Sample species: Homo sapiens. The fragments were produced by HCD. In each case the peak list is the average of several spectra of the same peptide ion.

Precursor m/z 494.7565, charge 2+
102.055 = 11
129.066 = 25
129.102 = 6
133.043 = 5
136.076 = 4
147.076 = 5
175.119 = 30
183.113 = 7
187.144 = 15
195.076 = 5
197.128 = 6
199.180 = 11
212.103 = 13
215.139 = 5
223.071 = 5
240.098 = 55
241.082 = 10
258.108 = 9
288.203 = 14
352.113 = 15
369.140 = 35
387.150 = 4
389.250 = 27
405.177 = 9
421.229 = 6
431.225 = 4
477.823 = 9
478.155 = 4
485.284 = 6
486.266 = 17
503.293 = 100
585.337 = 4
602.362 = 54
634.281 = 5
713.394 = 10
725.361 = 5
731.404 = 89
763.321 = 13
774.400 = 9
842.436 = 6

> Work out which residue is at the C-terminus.
R, arginine.

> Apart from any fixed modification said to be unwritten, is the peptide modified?
No, none to report.

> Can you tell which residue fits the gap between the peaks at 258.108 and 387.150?
The gap comes to 129.042. The residue that fits is glutamate (E), residue mass 129.043.

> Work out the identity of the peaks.
- y_1 +R, 175.119
- y_2 +L, 288.203
- y_3 +T, 389.250
- y_4 +N, 503.293
- y_5 +V, 602.362
- y_6 +E, 731.404
- b_2 +EQ, 258.108
- b_3 +E, 387.150
- y_4-H2O, 485.284
- y_4-NH3, 486.266
- y_5-NH3, 585.337
- y_6-H2O, 713.394
- y_7-NH3, 842.436
- y_7-H2O²⁺, 421.229
- b_2-H2O, 240.098
- b_2-NH3, 241.082
- b_3-H2O, 369.140
- a_1, 102.055
- TL-CO internal, 187.144
- TL-H2O internal, 197.128
- TL internal, 215.139

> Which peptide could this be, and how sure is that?
EQEVNTLR 99%

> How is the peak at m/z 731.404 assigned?
m/z 731.404 represents y_6, namely the last 6 residues (EVNTLR), charge 1+.

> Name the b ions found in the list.
b2 and b3.

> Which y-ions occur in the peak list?
y1, y2, y3, y4, y5 and y6.

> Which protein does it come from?
Keratin, type I cuticular Ha1 (KRT31, Q15323), residues 195 to 202; the same sequence is also encoded elsewhere (other genes: 2).